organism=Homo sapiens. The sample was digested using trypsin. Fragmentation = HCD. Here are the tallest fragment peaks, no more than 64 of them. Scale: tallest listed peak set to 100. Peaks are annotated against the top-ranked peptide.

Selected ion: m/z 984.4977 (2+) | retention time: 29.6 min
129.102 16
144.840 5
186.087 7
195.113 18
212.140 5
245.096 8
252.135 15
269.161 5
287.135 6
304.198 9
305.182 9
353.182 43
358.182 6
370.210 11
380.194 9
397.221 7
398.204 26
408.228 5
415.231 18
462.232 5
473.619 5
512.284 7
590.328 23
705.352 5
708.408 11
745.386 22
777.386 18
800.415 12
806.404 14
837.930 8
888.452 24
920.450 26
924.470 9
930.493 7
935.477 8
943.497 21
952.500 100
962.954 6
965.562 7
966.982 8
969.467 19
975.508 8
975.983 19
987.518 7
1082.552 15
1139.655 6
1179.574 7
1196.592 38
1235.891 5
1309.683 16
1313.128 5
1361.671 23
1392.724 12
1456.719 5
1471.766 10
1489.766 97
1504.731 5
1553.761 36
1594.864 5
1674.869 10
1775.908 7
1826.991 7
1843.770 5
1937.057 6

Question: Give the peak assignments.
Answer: y1-H2O (129.102), b2-H2O (212.140), b3-H2O (269.161), int. TGQ (287.135), y3 (305.182), int. PM[Oxidation]I (358.182), b4-H2O (397.221), b4-NH3 (398.204), b4 (415.231), b5 (512.284), y5 (590.328), y6 (705.352), b7-CH4SO (708.408), y13-CH4SO²⁺ (745.386), y13²⁺ (777.386), y7 (806.404), y16-CH4SO²⁺ (888.452), y16²⁺ (920.450), parent-CH4SO²⁺ (952.500), y8 (969.467), parent-H2O²⁺ (975.508), parent-NH3²⁺ (975.983), y9 (1082.552), y10-NH3 (1179.574), y10 (1196.592), y11 (1309.683), y12 (1456.719), y13-CH4SO (1489.766), y13 (1553.761)

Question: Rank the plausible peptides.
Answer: {"KTGQPM[Oxidation]INLYTDRETGK": "very high, 99%"}

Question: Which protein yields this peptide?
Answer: RNA-binding protein FUS (FUS, P35637), residues 316 to 332.

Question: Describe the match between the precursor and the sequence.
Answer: By calculation the m/z is 984.4964, which means an error of +1.3 ppm.

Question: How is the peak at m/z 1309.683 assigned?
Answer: The peak at m/z 1309.683 belongs to y11, i.e. the last 11 residues (INLYTDRETGK), charge 1+.